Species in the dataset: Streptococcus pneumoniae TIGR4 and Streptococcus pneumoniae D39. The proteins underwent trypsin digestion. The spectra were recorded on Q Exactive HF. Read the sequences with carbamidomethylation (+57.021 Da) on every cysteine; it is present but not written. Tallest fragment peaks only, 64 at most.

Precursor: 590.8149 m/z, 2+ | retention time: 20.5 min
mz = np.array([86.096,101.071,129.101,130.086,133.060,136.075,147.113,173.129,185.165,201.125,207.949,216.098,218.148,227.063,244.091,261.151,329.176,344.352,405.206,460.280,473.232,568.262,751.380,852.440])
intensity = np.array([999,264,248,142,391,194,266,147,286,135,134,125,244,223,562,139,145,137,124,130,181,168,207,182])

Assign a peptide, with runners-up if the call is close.
ISQTAGYIEAK
Match confidence: high

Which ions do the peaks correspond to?
y1+ = 147.113, y2+ = 218.148, y4+ = 460.280, y8+ = 852.440, b2+ = 201.125, b3+ = 329.176, y1-H2O+ = 129.101, y1-NH3+ = 130.086, a2+ = 173.129, internal SQ = 216.098, imm(L/I) = 86.096, imm(Q) = 101.071, imm(Y) = 136.075

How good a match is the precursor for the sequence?
By calculation the m/z is 590.8141, which means an error of +1.4 ppm.

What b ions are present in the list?
b2 and b3.

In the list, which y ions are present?
y1, y2, y4 and y8.